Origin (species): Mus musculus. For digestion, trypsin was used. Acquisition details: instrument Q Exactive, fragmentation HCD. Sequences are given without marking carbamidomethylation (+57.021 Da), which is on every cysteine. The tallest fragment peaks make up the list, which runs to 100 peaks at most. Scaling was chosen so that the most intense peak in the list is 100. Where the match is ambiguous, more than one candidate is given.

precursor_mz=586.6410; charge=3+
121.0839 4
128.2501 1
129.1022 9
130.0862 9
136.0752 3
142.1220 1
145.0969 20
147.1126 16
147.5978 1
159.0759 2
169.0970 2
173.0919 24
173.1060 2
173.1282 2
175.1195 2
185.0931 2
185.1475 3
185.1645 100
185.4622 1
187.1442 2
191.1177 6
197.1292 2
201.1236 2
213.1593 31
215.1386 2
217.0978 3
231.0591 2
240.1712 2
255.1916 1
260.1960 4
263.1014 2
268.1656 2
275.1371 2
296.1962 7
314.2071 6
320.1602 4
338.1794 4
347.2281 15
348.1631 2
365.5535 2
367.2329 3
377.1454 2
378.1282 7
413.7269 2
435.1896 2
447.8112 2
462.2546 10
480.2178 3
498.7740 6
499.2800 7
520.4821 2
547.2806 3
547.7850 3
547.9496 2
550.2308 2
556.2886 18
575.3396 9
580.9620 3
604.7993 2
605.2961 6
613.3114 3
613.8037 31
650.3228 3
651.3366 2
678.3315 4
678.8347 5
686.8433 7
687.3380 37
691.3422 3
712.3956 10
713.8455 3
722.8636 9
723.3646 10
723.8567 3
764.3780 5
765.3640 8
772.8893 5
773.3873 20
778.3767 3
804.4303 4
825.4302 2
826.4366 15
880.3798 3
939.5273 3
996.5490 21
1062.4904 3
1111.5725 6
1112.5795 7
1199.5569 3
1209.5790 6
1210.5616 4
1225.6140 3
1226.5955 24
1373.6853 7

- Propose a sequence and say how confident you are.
  VITAFN(deam)DGLNHLDSLK
Assignment confidence: 98%
Alternatives: none in contention

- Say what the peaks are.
  129.1022 is y1-H2O; 130.0862 is y1-NH3; 145.0969 is int TA-CO; 147.1126 is y1; 173.0919 is int TA; 173.1282 is int SL-CO; 185.1645 is a2; 187.1442 is int IT-CO; 197.1292 is int IT-H2O; 201.1236 is int SL; 213.1593 is b2; 215.1386 is int IT; 231.0591 is int N(deam)D; 260.1960 is y2; 263.1014 is int FN(deam); 296.1962 is b3-H2O; 314.2071 is b3; 320.1602 is int TAF; 347.2281 is y3; 367.2329 is b4-H2O; 378.1282 is int FN(deam)D; 413.7269 is y7^2; 435.1896 is int TAFN(deam); 462.2546 is y4; 480.2178 is int NHLD; 498.7740 is y9^2; 499.2800 is y9^2+i; 547.2806 is y10-H2O^2; 547.7850 is y10-NH3^2; 556.2886 is y10^2; 575.3396 is y5; 580.9620 is prec-NH3^3; 604.7993 is y11-H2O^2; 605.2961 is y11-NH3^2; 613.8037 is y11^2; 678.3315 is y12-H2O^2; 678.8347 is y12-NH3^2; 687.3380 is y12^2; 712.3956 is y6; 713.8455 is y13-H2O^2; 722.8636 is y13^2; 723.3646 is y13^2+i; 764.3780 is y14-H2O^2; 773.3873 is y14^2; 826.4366 is y7; 939.5273 is y8; 996.5490 is y9; 1111.5725 is y10; 1112.5795 is y10+i; 1209.5790 is y11-NH3; 1226.5955 is y11; 1373.6853 is y12

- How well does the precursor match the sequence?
  The deviation from the calculated m/z of 586.6405 is +0.9 ppm.

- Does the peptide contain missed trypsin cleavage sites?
  Zero.

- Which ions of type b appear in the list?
  b2 and b3.